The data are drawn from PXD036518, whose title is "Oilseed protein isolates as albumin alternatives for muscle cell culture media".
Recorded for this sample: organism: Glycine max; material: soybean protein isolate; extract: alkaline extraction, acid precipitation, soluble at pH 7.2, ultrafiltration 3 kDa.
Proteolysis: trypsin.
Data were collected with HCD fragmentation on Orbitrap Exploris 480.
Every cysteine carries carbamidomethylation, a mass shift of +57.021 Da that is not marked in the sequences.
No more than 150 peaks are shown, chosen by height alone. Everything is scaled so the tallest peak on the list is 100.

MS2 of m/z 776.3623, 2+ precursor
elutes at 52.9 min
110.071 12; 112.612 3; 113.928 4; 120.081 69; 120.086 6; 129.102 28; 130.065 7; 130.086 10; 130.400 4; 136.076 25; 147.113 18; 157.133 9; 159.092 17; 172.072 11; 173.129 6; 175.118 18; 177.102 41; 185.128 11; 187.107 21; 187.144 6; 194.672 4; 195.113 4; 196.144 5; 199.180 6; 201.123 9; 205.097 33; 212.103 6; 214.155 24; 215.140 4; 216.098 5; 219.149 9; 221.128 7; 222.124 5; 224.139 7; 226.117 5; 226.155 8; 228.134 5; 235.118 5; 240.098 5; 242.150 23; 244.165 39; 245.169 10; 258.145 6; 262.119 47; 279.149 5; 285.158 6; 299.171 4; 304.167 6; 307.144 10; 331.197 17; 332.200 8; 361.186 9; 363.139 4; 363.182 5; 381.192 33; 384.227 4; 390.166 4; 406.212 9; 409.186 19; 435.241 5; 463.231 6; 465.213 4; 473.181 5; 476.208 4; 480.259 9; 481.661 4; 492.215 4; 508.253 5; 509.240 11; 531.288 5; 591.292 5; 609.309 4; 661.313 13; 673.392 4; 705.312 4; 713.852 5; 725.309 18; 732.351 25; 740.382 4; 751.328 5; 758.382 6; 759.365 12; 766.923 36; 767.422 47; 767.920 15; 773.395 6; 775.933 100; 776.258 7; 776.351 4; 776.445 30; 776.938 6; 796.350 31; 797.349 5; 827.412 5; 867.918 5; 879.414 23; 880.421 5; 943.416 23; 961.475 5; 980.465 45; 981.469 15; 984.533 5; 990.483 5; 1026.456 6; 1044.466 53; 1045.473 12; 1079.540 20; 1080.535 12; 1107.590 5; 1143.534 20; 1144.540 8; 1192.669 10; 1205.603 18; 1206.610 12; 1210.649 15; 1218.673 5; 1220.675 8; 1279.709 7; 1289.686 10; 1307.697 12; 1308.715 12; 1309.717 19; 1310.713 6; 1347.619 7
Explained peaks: [(147.113, "y1 +K"), (509.240, "y4 +QSM[+15.9949]"), (725.309, "y6 +SE"), (796.350, "y7 +A"), (943.416, "y8 +F"), (1044.466, "y9 +T"), (1143.534, "y10 +V"), (1347.619, "y12 +GF"), (205.097, "b2 +GF"), (262.119, "b3 +G"), (409.186, "b4 +F"), (508.253, "b5 +V"), (609.309, "b6 +T"), (827.412, "b8 +FA"), (129.102, "y1-H2O"), (130.086, "y1-NH3"), (492.215, "y4-NH3"), (661.313, "y6-CH4SO"), (732.351, "y7-CH4SO"), (390.166, "y7-NH3²⁺"), (879.414, "y8-CH4SO"), (980.465, "y9-CH4SO"), (1026.456, "y9-H2O"), (1079.540, "y10-CH4SO"), (591.292, "b6-H2O"), (177.102, "a2"), (381.192, "a4"), (480.259, "a5"), (304.167, "internal-GFV"), (120.081, "immonium F"), (797.349, "y7 M+1"), (880.421, "y8-CH4SO M+1"), (981.469, "y9-CH4SO M+1"), (1045.473, "y9 M+1"), (1080.535, "y10-CH4SO M+1"), (1144.540, "y10 M+1")]
Top candidate: GFGFVTFASEQSM[+15.9949]K
Estimated confidence: confident
Mods: oxidation on M13 | Chemical formula: C70H102N16O22S | Calculated mass: 1550.7075 Da | Residues whose order the peaks leave open: G1-F2, S9-E10, Q11-M13